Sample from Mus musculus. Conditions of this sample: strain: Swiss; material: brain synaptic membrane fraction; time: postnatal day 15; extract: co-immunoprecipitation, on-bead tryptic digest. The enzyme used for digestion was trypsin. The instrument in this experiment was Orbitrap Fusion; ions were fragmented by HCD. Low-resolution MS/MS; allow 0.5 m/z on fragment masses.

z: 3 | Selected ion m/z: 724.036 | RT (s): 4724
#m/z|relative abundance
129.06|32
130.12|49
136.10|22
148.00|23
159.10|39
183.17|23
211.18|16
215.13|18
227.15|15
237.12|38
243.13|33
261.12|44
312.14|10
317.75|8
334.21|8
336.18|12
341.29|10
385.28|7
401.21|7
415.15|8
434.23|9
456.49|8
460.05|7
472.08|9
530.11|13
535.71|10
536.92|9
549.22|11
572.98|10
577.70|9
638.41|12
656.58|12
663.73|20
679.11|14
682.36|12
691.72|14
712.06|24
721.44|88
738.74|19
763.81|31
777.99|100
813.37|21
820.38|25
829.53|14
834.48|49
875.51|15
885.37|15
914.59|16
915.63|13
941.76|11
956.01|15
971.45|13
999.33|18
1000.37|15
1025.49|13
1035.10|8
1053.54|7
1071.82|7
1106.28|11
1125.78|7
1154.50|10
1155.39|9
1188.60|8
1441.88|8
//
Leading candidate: VHVTKDMTLEGDDLILEIE, probability 0.99
Chemical formula: C94H156N22O34S
Marked peaks: y1-H2O (130.12), y1 (148.00), b2 (237.12), y2 (261.12), b3 (336.18), b10²⁺ (577.70), b12²⁺ (663.73), b13²⁺ (721.44), b14²⁺ (777.99), b15²⁺ (834.48), b9 (1025.49), b10 (1154.50), b13 (1441.88)